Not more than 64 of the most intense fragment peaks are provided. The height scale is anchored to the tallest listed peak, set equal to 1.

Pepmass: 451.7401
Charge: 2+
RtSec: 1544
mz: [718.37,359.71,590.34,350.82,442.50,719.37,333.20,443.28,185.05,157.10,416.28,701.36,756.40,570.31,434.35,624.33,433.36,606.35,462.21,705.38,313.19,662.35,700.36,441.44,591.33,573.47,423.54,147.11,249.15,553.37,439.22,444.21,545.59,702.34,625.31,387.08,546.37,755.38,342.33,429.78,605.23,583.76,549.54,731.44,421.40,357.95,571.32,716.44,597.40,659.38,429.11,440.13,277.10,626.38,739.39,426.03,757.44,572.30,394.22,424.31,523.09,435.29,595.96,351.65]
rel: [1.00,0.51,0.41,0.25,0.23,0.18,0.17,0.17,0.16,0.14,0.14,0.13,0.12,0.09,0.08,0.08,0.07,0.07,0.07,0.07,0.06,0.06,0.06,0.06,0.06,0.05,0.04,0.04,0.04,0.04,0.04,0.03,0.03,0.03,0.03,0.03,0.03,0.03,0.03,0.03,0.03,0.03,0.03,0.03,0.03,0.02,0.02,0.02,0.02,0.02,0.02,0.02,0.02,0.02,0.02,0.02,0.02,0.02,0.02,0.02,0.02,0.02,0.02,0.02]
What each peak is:
718.37: y5
359.71: y5²⁺
590.34: y4
350.82: y5-H2O²⁺
719.37: y5 M+1
333.20: y2
185.05: b2
157.10: a2
416.28: y6²⁺
701.36: y5-NH3
756.40: b6
570.31: b5
462.21: y3
313.19: b3
700.36: y5-H2O
591.33: y4 M+1
147.11: y1
553.37: b5-NH3
702.34: y5-NH3 M+1
571.32: b5 M+1
739.39: b6-NH3
757.44: b6 M+1
Candidates:
1) ALQQEWK, confident, 99%
PTMs: none
Monoisotopic mass: 901.4658 Da
Error: -0.1 ppm
Intensity explained: 68%
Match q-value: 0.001
Neutral mass: 901.466 Da

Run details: The digestion used trypsin. Which instrument and fragmentation? LTQ Orbitrap Velos and CID. Fragment masses are of low resolution, good to about 0.5 m/z.